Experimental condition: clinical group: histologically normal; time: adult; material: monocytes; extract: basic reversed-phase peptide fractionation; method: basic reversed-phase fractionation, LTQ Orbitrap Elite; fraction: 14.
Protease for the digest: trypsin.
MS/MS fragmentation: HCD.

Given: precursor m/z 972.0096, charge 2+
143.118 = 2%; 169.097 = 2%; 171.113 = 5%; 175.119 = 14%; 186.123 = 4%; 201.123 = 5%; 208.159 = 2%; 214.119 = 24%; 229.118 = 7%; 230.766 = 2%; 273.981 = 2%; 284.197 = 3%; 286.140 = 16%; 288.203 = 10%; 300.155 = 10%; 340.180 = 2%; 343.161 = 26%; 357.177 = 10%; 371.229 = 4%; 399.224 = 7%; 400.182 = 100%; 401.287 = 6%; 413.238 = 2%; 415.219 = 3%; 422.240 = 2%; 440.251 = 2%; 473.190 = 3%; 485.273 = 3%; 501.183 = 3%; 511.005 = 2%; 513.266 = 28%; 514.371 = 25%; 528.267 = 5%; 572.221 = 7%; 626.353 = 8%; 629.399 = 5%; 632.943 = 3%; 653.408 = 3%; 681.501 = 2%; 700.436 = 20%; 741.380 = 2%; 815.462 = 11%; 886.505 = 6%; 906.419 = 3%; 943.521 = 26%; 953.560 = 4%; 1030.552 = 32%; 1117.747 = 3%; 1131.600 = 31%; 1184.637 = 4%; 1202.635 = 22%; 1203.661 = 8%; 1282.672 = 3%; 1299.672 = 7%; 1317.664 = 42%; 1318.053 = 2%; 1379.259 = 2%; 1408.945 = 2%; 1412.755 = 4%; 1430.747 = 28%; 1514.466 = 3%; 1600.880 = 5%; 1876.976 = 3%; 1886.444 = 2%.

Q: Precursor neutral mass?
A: The neutral mass is 1942.005 Da, from (m/z − 1.00728) × 2.

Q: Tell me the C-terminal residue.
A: Arginine, symbol R.

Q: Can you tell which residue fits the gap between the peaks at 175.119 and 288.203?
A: A residue mass of 113.084, that of leucine or isoleucine (L/I), matches the observed gap of 113.084.

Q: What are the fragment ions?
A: y1 +R = 175.119; y2 +L = 288.203; y3 +L = 401.287; y4 +L = 514.371; y5 +D = 629.399; y6 +A = 700.436; y7 +D = 815.462; y8 +A = 886.505; y9 +G = 943.521; y10 +S = 1030.552; y11 +T = 1131.600; y12 +A = 1202.635; y13 +D = 1317.664; y14 +L = 1430.747; b2 +[Carbamyl]-AV = 214.119; b3 +E = 343.161; b4 +G = 400.182; b5 +L = 513.266; b6 +L = 626.353; b7 +D = 741.380; y12-H2O = 1184.637; a2 = 186.123; a5 = 485.273; internal-GL-CO = 143.118; internal-GL = 171.113; internal-VE-CO = 201.123; internal-VE = 229.118; internal-GLL = 284.197; internal-VEG = 286.140; internal-EGL = 300.155; internal-VEGL = 399.224; internal-EGLL = 413.238

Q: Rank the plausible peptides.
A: [Carbamyl]-AVEGLLDATSGADADLLLR
Estimated confidence: very high, 99%
Alternatives: none close